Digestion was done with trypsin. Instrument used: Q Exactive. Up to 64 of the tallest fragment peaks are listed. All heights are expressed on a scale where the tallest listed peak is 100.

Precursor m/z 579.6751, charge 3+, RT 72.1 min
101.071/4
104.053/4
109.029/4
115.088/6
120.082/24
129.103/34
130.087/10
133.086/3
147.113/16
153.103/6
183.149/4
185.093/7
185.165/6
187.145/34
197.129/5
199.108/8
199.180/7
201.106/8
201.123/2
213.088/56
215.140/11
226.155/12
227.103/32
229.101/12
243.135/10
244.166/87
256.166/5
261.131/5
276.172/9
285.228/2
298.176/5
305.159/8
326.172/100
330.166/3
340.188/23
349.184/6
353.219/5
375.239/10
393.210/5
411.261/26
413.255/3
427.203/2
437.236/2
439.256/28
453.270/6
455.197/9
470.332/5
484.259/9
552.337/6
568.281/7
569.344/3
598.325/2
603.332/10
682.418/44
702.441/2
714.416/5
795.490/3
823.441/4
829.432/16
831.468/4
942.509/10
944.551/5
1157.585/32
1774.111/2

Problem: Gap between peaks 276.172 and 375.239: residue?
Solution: It works out to 99.067, which fits valine (V) (residue mass 99.068).

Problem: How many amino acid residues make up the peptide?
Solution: A total of 15 residues.

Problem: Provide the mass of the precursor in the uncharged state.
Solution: The m/z less the proton mass (1.00728), all multiplied by 3, is 1736.003 Da.

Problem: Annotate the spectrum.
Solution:
imm(M)	104.053
imm(F)	120.082
y1-H2O	129.103
y1-NH3	130.087
y1	147.113
y2-H2O	226.155
y2	244.166
b2	276.172
int IPD	326.172
int PEL	340.188
b3	375.239
int LIPD	439.256
int PELI	453.270
int PMPE	455.197
y4	470.332
int PMPEL	568.281
b5	603.332
y6	682.418
y7	795.490
b7	829.432
b8	942.509

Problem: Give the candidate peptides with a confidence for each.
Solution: FKVPMPELIPDLIPK [very high, 99%]

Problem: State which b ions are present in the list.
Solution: b2, b3, b5, b7 and b8.